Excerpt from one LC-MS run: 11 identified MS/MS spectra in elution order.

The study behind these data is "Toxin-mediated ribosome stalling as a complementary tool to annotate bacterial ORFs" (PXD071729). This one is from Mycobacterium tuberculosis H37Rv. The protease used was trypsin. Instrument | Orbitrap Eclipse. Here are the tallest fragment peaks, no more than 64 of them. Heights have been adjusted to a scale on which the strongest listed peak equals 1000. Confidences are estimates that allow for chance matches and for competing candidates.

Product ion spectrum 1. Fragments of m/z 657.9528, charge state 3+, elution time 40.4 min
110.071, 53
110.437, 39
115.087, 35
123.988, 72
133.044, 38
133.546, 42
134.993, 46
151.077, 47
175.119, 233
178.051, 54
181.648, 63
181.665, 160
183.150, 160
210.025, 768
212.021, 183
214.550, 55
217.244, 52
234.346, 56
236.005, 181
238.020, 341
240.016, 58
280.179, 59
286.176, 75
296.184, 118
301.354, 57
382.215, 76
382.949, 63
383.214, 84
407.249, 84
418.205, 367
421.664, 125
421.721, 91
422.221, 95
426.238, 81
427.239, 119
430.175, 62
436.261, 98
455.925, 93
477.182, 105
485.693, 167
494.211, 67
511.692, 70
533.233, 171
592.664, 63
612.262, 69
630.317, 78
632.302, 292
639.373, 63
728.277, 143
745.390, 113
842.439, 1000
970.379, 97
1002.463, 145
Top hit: SNHGTC[+57.0215]ANQC[+57.0215]PIVDAGDR
Estimated confidence: almost certain
Could also be: none
Modified residues: carbamidomethylation on C6 and carbamidomethylation on C10
Protein: DNA-directed RNA polymerase subunit beta (rpoB, P9WGY9)
Observed mass: 1970.837 Da
Stretches of unproven order: S1-A7, A15-D17
Peak labels:
| m/z | ion |
|---|---|
| 110.07 | H immonium |
| 133.04 | C(cam) immonium |
| 175.12 | y_1+ |
| 418.21 | y_4+ |
| 421.66 | b_8++ |
| 421.72 | y_8++ |
| 422.22 | y_8++ iso1 |
| 477.18 | b_9-NH3++ |
| 485.69 | b_9++ |
| 533.23 | y_5+ |
| 632.30 | y_6+ |
| 728.28 | b_7+ |
| 745.39 | y_7+ |
| 842.44 | y_8+ |
| 970.38 | b_9+ |
| 1002.46 | y_9+ |

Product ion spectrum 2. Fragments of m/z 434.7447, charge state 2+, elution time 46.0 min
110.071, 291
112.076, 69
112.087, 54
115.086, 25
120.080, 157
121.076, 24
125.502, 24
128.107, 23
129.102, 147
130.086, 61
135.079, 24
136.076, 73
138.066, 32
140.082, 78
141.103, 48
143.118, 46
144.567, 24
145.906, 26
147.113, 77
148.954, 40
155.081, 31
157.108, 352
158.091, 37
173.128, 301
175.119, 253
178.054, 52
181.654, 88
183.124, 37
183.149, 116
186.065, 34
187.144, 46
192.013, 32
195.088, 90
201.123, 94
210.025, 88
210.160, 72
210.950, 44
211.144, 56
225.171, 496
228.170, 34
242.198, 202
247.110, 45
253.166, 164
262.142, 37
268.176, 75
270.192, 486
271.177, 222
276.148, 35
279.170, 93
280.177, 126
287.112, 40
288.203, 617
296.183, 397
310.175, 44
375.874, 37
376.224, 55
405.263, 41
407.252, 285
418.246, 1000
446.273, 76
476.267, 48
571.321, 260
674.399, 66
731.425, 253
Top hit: HGVVGLMR
Estimated confidence: highly likely
Could also be: none
Modified residues: none
Protein: Uncharacterized oxidoreductase Rv2750 (Rv2750, P9WGS5)
Observed mass: 867.475 Da
Stretches of unproven order: G5-M7
Peak labels:
| m/z | ion |
|---|---|
| 110.07 | H immonium |
| 112.09 | R-NH3 immonium |
| 157.11 | y_1-H2O+ |
| 158.09 | y_1-NH3+ |
| 175.12 | y_1+ |
| 195.09 | b_2+ |
| 276.15 | b_3-H2O+ |
| 476.27 | y_4+ |
| 674.40 | y_6+ |
| 731.43 | y_7+ |

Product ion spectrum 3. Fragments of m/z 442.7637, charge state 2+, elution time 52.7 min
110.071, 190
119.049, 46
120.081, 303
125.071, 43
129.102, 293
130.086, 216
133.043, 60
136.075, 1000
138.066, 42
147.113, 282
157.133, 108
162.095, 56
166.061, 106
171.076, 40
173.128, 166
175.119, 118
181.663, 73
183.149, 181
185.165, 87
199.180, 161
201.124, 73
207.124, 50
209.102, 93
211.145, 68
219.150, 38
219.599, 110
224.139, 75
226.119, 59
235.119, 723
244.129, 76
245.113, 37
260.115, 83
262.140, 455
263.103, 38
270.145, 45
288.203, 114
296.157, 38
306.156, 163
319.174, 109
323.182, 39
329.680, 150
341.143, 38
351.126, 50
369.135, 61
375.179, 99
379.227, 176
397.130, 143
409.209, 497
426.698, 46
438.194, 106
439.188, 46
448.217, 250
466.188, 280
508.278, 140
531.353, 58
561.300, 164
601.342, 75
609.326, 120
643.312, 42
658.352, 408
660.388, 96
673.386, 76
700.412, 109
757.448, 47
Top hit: LIPIEGSR
Estimated confidence: highly likely
Could also be: none
Modified residues: none
Protein: Monoacylglycerol lipase (Rv0183, O07427)
Observed mass: 883.513 Da
Stretches of unproven order: G6-S7
Peak labels:
| m/z | ion |
|---|---|
| 175.12 | y_1+ |
| 199.18 | a_2+ |
| 319.17 | y_3+ |
| 329.68 | y_6++ |
| 448.22 | y_4+ |
| 561.30 | y_5+ |
| 658.35 | y_6+ |

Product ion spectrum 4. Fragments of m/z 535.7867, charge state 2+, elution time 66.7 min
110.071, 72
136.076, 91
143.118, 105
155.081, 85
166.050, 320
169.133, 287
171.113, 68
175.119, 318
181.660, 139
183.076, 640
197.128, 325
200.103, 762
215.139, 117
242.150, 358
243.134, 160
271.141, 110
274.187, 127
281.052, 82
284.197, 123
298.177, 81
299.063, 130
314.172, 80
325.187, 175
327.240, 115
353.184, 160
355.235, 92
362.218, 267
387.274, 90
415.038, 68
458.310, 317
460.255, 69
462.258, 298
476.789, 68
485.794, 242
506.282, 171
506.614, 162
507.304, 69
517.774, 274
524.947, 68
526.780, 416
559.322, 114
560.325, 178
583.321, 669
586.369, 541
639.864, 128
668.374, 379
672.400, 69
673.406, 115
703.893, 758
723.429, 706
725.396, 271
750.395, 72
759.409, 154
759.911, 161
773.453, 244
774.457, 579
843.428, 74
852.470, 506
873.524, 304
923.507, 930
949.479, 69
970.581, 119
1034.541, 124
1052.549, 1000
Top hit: ITMPAPDGIR
Estimated confidence: highly likely
Could also be: none
Modified residues: none
Protein: Doxorubicin resistance ATP-binding protein DrrA (drrA, P9WQL9)
Observed mass: 1069.559 Da
Stretches of unproven order: I1-T2, P4-P6, D7-I9
Peak labels:
| m/z | ion |
|---|---|
| 175.12 | y_1+ |
| 197.13 | b_2-H2O+ |
| 215.14 | b_2+ |
| 460.26 | y_4+ |
| 526.78 | p-H2O++ |
| 725.40 | y_7+ |
Probably mixed in: AQAGLLEAEHQAIVR (3+, m/z 535.96): b_2+ 200.10, b_3+ 271.14, y_2+ 274.19, y_3+ 387.27, y_4+ 458.31, y_5+ 586.37, y_6+ 723.43, y_7+ 852.47, y_8+ 923.51, y_9+ 1052.55

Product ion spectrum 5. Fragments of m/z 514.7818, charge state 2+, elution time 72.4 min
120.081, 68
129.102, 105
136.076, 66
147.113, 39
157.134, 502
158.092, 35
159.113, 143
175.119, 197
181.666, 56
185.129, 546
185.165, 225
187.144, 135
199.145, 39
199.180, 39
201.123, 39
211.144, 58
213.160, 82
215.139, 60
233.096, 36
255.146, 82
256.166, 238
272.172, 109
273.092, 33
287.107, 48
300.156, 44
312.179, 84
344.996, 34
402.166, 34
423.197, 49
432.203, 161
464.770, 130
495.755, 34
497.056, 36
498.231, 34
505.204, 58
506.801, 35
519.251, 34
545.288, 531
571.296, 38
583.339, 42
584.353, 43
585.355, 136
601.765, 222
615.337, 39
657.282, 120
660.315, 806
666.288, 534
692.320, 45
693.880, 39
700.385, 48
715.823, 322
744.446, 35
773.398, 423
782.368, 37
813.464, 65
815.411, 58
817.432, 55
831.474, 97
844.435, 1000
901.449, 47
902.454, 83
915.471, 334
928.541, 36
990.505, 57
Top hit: LAALDLC[+57.0215]PR
Estimated confidence: almost certain
Could also be: none
Modified residues: carbamidomethylation on C7
Protein: Uncharacterized oxidoreductase Rv0927c (Rv0927c, P9WGQ5)
Observed mass: 1027.549 Da
Stretches of unproven order: none
Peak labels:
| m/z | ion |
|---|---|
| 157.13 | a_2+ |
| 158.09 | y_1-NH3+ |
| 175.12 | y_1+ |
| 185.13 | b_2+ |
| 255.15 | y_2-NH3+ |
| 256.17 | b_3+ |
| 272.17 | y_2+ |
| 300.16 | int. ALD |
| 432.20 | y_3+ |
| 545.29 | y_4+ |
| 660.32 | y_5+ |
| 773.40 | y_6+ |
| 844.44 | y_7+ |
| 915.47 | y_8+ |

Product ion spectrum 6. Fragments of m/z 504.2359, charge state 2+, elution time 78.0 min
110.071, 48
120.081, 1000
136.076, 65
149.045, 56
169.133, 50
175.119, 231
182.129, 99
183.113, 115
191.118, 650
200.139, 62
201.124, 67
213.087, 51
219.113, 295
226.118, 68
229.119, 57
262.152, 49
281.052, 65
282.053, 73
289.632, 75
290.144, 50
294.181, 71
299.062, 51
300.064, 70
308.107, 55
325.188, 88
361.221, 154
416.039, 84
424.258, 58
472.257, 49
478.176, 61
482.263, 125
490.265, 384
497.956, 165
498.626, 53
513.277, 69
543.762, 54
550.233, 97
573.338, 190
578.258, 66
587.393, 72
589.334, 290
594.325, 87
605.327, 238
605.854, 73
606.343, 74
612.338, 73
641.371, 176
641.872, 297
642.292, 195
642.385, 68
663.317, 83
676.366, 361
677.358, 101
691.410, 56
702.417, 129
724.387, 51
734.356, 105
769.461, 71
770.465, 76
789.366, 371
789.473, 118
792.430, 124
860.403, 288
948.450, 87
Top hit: FAFC[+57.0215]STFK
Estimated confidence: almost certain
Could also be: none
Modified residues: carbamidomethylation on C4
Protein: Beta-lactamase (blaC, P9WKD3)
Observed mass: 1006.457 Da
Stretches of unproven order: S5-T6, F7-K8
Peak labels:
| m/z | ion |
|---|---|
| 120.08 | F immonium |
| 191.12 | a_2+ |
| 219.11 | b_2+ |
| 294.18 | y_2+ |
| 482.26 | y_4+ |
| 642.29 | y_5+ |
| 789.37 | y_6+ |
| 860.40 | y_7+ |
Probably mixed in: VPQVSTPTLVEVSR (3+, m/z 504.62): y_1+ 175.12, y_2+ 262.15, b_3+ 325.19, y_3+ 361.22, b_4+ 424.26, y_4+ 490.27, y_5+ 589.33, b_6+ 612.34, y_6+ 702.42

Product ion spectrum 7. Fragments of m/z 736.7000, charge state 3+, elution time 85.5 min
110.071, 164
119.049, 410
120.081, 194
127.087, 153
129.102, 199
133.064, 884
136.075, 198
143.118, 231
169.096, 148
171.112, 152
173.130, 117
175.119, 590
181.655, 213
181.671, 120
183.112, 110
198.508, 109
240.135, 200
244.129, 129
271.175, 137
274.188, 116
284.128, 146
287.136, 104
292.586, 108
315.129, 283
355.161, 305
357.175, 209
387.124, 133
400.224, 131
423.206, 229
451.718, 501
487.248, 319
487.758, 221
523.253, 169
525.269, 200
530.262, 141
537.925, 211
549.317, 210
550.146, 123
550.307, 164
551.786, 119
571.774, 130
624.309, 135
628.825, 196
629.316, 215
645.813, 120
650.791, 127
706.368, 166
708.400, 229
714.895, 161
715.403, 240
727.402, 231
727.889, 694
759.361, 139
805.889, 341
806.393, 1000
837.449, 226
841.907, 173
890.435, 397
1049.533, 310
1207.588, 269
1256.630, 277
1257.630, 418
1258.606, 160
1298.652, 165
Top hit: HGVWHLDGVTGPDEYTAVVR
Estimated confidence: highly likely
Could also be: none
Modified residues: none
Protein: Uncharacterized glycosyl hydrolase Rv3401 (Rv3401, P9WN13)
Observed mass: 2207.078 Da
Stretches of unproven order: H1-D7, T10-G11, Y15-V18
Peak labels:
| m/z | ion |
|---|---|
| 110.07 | H immonium |
| 136.08 | Y immonium |
| 175.12 | y_1+ |
| 274.19 | y_2+ |
| 423.21 | b_7++ |
| 451.72 | b_8++ |
| 525.27 | y_9++ |
| 708.40 | y_6+ |
| 837.45 | y_7+ |
| 1049.53 | y_9+ |
| 1207.59 | y_11+ |
| 1256.63 | b_12+ |
| 1257.63 | b_12+ iso1 |

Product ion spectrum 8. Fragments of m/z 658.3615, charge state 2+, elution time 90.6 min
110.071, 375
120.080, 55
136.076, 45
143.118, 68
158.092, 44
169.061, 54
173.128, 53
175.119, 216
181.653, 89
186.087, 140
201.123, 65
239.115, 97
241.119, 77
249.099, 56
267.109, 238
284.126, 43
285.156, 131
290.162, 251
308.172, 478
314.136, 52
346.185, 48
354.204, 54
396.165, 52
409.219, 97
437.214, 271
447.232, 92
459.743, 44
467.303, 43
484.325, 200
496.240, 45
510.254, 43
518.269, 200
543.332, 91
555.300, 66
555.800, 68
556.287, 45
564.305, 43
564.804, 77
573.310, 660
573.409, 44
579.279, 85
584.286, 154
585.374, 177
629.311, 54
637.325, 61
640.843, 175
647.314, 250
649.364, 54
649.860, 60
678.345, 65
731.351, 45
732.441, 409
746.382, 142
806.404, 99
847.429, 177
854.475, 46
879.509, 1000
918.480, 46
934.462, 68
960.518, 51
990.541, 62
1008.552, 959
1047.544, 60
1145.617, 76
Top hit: GLHEFFTPVLR
Estimated confidence: almost certain
Could also be: none
Modified residues: none
Protein: 3-oxoacyl-[acyl-carrier-protein] reductase [NADH] (fabG4, I6Y778)
Observed mass: 1314.708 Da
Stretches of unproven order: G1-L2, P8-L10
Peak labels:
| m/z | ion |
|---|---|
| 110.07 | H immonium |
| 120.08 | F immonium |
| 143.12 | a_2+ |
| 158.09 | y_1-NH3+ |
| 175.12 | y_1+ |
| 239.12 | int. HE-CO |
| 249.10 | int. HE-H2O |
| 267.11 | int. HE |
| 290.16 | b_3-H2O+ |
| 308.17 | b_3+ |
| 409.22 | a_4+ |
| 437.21 | b_4+ |
| 467.30 | y_4-NH3+ |
| 484.33 | y_4+ |
| 556.29 | a_5+ |
| 564.31 | y_9-H2O++ |
| 573.31 | y_9++ |
| 584.29 | b_5+ |
| 585.37 | y_5+ |
| 649.36 | p-H2O++ |
| 649.86 | p-H2O++ iso1 |
| 731.35 | b_6+ |
| 732.44 | y_6+ |
| 879.51 | y_7+ |
| 990.54 | y_8-H2O+ |
| 1008.55 | y_8+ |
| 1145.62 | y_9+ |
Probably mixed in: ANVIDVSPESLTVEATGNR (3+, m/z 658.00): b_2+ 186.09, b_3+ 285.16, y_3+ 346.19, y_4+ 447.23, y_5+ 518.27, y_6+ 647.31, y_7+ 746.38, y_8+ 847.43, y_9+ 960.52, y_10+ 1047.54

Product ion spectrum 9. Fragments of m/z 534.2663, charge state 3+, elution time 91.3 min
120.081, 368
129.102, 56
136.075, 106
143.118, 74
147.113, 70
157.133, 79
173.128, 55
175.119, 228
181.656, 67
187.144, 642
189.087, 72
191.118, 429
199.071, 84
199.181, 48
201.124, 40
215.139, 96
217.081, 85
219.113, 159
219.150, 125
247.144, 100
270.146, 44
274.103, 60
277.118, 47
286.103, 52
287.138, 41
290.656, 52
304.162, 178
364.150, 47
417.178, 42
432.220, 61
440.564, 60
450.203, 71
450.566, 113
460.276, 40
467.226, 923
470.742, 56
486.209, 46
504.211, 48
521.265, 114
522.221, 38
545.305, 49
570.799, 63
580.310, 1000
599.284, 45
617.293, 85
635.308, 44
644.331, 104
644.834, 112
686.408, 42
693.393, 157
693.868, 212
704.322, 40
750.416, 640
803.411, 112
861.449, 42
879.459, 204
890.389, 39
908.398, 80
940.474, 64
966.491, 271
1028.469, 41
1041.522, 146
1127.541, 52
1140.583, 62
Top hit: AFESSLSEGLLYER
Estimated confidence: almost certain
Could also be: none
Modified residues: none
Protein: Probable enoyl-CoA hydratase EchA8 (echA8, P9WNN9)
Observed mass: 1599.777 Da
Stretches of unproven order: A1-F2, E3-S5
Peak labels:
| m/z | ion |
|---|---|
| 120.08 | F immonium |
| 136.08 | Y immonium |
| 173.13 | int. SL-CO |
| 175.12 | y_1+ |
| 189.09 | int. ES-CO |
| 191.12 | a_2+ |
| 199.07 | int. ES-H2O |
| 201.12 | int. SL |
| 217.08 | int. ES |
| 219.11 | b_2+ |
| 274.10 | int. SEG |
| 277.12 | int. FE |
| 287.14 | y_2-NH3+ |
| 290.66 | y_4++ |
| 304.16 | y_2+ |
| 364.15 | int. FES |
| 417.18 | b_4-H2O+ |
| 450.20 | y_3-NH3+ |
| 467.23 | y_3+ |
| 504.21 | b_5-H2O+ |
| 522.22 | b_5+ |
| 580.31 | y_4+ |
| 617.29 | b_6-H2O+ |
| 635.31 | b_6+ |
| 693.39 | y_5+ |
| 704.32 | b_7-H2O+ |
| 750.42 | y_6+ |
| 861.45 | y_7-H2O+ |
| 879.46 | y_7+ |
| 890.39 | b_9-H2O+ |
| 908.40 | b_9+ |
| 966.49 | y_8+ |
Probably mixed in: TIVFVTHDIDEALK (3+, m/z 534.29): y_1+ 147.11, b_2+ 215.14, y_4+ 460.28, y_7+ 803.41, y_8+ 940.47, y_9+ 1041.52

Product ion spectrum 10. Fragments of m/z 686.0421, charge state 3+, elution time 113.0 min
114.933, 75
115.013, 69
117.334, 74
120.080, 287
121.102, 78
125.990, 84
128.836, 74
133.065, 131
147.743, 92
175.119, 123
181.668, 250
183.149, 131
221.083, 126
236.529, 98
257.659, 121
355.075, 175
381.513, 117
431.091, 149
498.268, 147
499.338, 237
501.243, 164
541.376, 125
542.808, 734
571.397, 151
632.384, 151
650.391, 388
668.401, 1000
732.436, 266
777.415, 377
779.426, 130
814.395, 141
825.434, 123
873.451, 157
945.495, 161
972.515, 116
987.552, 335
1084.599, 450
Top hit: QGIAQLFDVPPLPYQELK
Estimated confidence: highly likely
Could also be: none
Modified residues: none
Protein: ATPase BagA (bagA, P9WKX5)
Observed mass: 2055.104 Da
Stretches of unproven order: Q1-Q5, L6-D8, P11-L12, P13-K18
Peak labels:
| m/z | ion |
|---|---|
| 120.08 | F immonium |
| 498.27 | b_5+ |
| 542.81 | y_9++ |
| 777.42 | y_6+ |
| 873.45 | b_8+ |
| 972.52 | b_9+ |
| 987.55 | y_8+ |
| 1084.60 | y_9+ |

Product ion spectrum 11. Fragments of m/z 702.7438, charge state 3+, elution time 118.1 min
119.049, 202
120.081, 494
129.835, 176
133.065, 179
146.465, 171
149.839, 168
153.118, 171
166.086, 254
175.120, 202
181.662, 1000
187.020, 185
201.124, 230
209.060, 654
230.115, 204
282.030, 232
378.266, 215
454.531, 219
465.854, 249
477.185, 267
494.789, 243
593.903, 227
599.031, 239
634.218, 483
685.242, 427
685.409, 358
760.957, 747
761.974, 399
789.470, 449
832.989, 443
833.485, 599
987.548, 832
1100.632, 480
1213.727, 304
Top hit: QTVISGPPLLIDELIDKVR
Estimated confidence: highly likely
Could also be: none
Modified residues: none
Protein: Phenolphthiocerol/phthiocerol polyketide synthase subunit C (ppsC, P96202)
Observed mass: 2105.210 Da
Stretches of unproven order: Q1-T2, V3-I4, P7-L9, D12-V18
Peak labels:
| m/z | ion |
|---|---|
| 175.12 | y_1+ |
| 230.12 | b_2+ |
| 760.96 | y_13++ |
| 789.47 | y_14++ |
| 832.99 | y_15++ |
| 833.49 | y_15++ iso1 |
| 987.55 | y_8+ |
| 1100.63 | y_9+ |
| 1213.73 | y_10+ |